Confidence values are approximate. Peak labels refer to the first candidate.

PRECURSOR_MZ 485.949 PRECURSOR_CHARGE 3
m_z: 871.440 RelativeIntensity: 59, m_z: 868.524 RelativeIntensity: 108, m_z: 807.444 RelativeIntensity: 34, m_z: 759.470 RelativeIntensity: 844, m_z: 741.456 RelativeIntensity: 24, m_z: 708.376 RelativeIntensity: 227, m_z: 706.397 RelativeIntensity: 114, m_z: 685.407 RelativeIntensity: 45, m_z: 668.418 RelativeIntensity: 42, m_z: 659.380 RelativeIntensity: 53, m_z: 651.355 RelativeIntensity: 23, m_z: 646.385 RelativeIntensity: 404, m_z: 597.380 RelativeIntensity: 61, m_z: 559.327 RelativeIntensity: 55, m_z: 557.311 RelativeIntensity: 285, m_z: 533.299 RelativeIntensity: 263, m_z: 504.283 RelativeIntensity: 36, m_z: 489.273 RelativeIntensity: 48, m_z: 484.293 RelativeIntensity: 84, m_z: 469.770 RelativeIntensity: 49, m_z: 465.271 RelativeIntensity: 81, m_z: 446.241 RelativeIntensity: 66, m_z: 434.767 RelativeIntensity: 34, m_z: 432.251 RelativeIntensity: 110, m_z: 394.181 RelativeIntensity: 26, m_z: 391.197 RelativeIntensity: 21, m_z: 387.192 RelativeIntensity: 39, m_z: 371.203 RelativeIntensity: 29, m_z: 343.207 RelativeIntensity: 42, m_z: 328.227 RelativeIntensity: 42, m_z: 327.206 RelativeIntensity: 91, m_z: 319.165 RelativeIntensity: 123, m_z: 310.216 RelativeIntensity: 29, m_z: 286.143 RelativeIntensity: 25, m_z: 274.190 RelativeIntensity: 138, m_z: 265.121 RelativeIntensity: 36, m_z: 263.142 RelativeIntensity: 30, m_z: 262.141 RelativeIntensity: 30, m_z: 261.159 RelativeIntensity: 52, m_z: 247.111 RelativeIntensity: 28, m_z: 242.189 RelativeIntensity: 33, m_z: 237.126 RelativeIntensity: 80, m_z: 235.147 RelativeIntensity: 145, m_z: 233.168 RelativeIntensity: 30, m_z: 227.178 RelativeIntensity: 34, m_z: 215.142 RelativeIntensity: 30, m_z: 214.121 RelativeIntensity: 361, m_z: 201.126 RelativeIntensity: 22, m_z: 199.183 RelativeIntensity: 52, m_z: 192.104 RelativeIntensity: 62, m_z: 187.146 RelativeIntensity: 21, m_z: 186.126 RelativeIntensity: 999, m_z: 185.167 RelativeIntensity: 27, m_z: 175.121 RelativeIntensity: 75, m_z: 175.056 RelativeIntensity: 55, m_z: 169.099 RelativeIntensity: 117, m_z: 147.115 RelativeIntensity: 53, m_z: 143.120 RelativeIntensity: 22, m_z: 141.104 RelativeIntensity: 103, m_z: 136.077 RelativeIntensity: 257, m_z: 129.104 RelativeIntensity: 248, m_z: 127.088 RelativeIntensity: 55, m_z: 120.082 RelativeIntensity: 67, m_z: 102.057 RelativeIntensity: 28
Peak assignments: 147.115: y1 +K, 261.159: y2 +N, 489.273: y4 +DI, 659.380: y6 +GI, 484.293: b4, 597.380: b5 +I, 668.418: b6 +A, 129.104: y1-18, 120.082: b2-17^2, 102.057: imm(E)
Assignment: VRDIIAEGIDINK, probability 90%
Mods: none
Formula: C63H110N18O21
Cleavages seen: 7 of 12
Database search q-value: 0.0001
Residues the ladder does not order: V1-I4, G8-I9, D10-I11
Probably mixed in: NVIITLGDK, charge 2, m/z 486.80; its peaks: 214.121: b2, 262.141: y2, 319.165: y3, 327.206: b3, 432.251: y4, 533.299: y5, 646.385: y6, 759.470: y7

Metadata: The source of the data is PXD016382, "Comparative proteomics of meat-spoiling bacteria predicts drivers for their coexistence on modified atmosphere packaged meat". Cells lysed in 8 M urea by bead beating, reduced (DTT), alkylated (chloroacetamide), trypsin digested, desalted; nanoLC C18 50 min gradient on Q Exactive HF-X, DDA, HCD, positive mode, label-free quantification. The sample: material: bacterial cells; medium: meat simulation medium; time: exponential growth phase. The proteins were cleaved with trypsin. Spectra were recorded on Q Exactive HF-X using HCD fragmentation.